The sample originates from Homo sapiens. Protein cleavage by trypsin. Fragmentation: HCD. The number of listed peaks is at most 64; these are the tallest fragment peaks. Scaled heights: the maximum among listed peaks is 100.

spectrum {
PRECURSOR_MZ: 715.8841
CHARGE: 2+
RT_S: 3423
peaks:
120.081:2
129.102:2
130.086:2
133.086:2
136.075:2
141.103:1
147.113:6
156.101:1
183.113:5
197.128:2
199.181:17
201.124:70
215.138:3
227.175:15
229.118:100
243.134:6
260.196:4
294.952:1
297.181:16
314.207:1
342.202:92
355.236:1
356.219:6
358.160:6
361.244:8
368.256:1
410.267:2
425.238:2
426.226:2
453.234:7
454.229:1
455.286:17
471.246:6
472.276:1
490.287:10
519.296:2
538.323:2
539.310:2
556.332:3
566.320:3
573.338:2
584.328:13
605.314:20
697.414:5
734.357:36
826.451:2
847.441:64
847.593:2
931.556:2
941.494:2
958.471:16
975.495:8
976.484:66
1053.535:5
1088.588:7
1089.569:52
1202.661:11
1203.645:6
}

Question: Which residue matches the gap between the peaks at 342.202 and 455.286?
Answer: Gap of 113.084 observed, consistent with residue mass 113.084 for leucine or isoleucine (L/I).

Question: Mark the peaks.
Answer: y1+ +K = 147.113, y2+ +L = 260.196, y3+ +T = 361.244, y4+ +E = 490.287, y5+ +D = 605.314, y6+ +E = 734.357, y7+ +L = 847.441, y8+ +Q[+0.9840] = 976.484, y9+ +L = 1089.569, y10+ +L = 1202.661, b2+ +DL = 229.118, b3+ +L = 342.202, b4+ +L = 455.286, b5+ +Q[+0.9840] = 584.328, b6+ +L = 697.414, b7+ +E = 826.451, y1-H2O+ = 129.102, y1-NH3+ = 130.086, y4-H2O+ = 472.276, y8-H2O+ = 958.471, b5-H2O+ = 566.320, a2+ = 201.124, a3+ = 314.207, a5+ = 556.332, internal TL-H2O = 197.128, internal LL-CO = 199.181, internal TL = 215.138, internal LL = 227.175, internal LQ[+0.9840] = 243.134, internal LLQ[+0.9840] = 356.219, internal LED = 358.160

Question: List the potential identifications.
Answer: DLLLQ[+0.9840]LEDETLK
How sure: 99%

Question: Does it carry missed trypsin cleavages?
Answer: There are none.

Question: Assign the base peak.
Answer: The signal at m/z 229.118 is annotated b2+: the first 2 residues (DL), charge 1+.

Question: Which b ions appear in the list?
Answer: b2, b3, b4, b5, b6 and b7.